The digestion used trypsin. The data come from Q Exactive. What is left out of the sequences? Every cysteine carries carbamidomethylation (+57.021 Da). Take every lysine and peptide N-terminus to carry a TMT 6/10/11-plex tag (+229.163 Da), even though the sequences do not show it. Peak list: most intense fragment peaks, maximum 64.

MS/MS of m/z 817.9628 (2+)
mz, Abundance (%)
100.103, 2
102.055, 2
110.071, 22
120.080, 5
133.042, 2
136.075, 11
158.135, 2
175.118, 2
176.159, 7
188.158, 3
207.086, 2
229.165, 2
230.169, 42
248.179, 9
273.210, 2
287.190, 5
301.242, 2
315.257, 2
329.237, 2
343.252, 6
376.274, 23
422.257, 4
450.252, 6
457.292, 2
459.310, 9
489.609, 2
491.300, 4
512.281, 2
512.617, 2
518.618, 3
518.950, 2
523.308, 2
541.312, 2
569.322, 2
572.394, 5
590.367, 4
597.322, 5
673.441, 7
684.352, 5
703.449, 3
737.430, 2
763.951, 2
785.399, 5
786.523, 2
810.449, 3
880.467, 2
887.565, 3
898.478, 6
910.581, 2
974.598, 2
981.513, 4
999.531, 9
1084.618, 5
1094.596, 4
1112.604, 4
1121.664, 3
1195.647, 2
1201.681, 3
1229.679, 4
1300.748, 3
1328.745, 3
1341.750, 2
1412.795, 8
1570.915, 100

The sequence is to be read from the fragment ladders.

Since the precursor at m/z 817.9628 has charge 2+, its neutral mass is 1633.911 Da.

b series, read from the N-terminus, starting from a proton (1.007):
b1 287.190: +286.183 = G with the terminal +229.16
b2 450.252: +163.062 = Y
b3 597.322: +147.070 = F
b4 684.352: +87.030 = S
b5 785.399: +101.047 = T
b6 898.478: +113.079 = L/I
b7 999.531: +101.053 = T
b8 1112.604: +113.073 = L/I
Step from the final b ion to the whole peptide (MH+ - H2O): 504.30 = a gap that may be K(+229.16) + M(+15.99) (this step gives no order)

These steps get as far as GYFSTLTL<504.30>, leaving the gaps open. Any L could be I.

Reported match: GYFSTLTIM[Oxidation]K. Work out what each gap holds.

M[Oxidation]K[TMT6plex] weighs 504.293, for the gap of 504.30.
Its calculated mass is 1633.916 Da, and the precursor gives 1633.911.

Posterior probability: 99%
Identified fragments:
376.274 → y1
523.308 → y2
287.190 → b1
450.252 → b2
597.322 → b3
684.352 → b4
785.399 → b5
898.478 → b6
999.531 → b7
1112.604 → b8
459.310 → y2-CH4SO
572.394 → y3-CH4SO
673.441 → y4-CH4SO
786.523 → y5-CH4SO
887.565 → y6-CH4SO
974.598 → y7-CH4SO
1121.664 → y8-CH4SO
880.467 → b6-H2O
981.513 → b7-H2O
1094.596 → b8-H2O
1195.647 → b9-CH4SO
422.257 → a2
569.322 → a3
1084.618 → a8
120.080 → immonium F
136.075 → immonium Y
230.169 → tag ion